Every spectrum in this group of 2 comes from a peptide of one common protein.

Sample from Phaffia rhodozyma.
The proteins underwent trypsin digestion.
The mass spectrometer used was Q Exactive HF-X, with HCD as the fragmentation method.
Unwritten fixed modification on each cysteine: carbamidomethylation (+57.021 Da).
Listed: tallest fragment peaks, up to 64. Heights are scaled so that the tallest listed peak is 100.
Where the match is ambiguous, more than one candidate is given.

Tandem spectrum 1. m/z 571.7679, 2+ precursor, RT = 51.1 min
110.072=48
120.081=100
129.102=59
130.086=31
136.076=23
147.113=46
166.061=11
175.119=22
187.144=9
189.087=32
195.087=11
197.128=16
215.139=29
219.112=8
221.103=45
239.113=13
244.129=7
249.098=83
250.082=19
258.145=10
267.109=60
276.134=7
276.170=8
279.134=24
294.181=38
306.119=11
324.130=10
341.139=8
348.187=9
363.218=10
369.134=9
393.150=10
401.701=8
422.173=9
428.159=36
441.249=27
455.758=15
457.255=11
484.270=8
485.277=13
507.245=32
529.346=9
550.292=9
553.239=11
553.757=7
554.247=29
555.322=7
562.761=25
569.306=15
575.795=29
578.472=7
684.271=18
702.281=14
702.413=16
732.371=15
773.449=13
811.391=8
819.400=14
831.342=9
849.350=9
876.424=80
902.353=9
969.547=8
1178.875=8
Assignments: y1+ = 147.11, y2+ = 294.18, y3+ = 441.25, y5+ = 569.31, y6+ = 732.37, y7+ = 819.40, y8+ = 876.42, y9++ = 507.25, b2+ = 267.11, b3+ = 324.13, b7+ = 702.28, b8+ = 849.35, y1-H2O+ = 129.10, y1-NH3+ = 130.09, y2-H2O+ = 276.17, b2-H2O+ = 249.10, b3-H2O+ = 306.12, b4-H2O+ = 393.15, b7-H2O+ = 684.27, b8-H2O+ = 831.34, a2+ = 239.11, precursor-H2O++ = 562.76, internal HG = 195.09, internal AF = 219.11, internal GAF = 276.13, H immonium = 110.07, F immonium = 120.08, Y immonium = 136.08
Putative IDs:
* EHGSYGAFFK (confident)

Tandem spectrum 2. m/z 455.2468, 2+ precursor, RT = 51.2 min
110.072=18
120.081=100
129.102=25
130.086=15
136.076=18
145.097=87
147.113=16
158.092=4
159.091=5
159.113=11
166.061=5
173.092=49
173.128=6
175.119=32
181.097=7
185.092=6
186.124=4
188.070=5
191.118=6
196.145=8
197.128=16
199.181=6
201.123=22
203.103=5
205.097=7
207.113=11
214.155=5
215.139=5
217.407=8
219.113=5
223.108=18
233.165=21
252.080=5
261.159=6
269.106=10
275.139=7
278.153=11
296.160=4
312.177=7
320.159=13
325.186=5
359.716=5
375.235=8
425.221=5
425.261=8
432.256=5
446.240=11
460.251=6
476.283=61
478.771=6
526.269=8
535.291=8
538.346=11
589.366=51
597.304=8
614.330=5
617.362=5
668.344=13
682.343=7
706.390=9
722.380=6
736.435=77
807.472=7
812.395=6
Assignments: y1+ = 147.11, y2+ = 278.15, y3+ = 425.22, y4+ = 526.27, y5+ = 597.30, y6+ = 668.34, y1-H2O+ = 129.10, y1-NH3+ = 130.09, b3-NH3+ = 296.16, b6-H2O+ = 614.33, a2+ = 214.16, precursor-H2O++ = 446.24, internal ATF = 320.16, F immonium = 120.08
Putative IDs:
* QLAATFMK (confident)

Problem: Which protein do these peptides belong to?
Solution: RNA helicase (A0A0F7SV88).

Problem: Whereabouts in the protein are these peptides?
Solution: QLAATFMK (368-375), EHGSYGAFFK (572-581).

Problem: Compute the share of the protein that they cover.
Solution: Out of 595 residues, 18; that is 3%.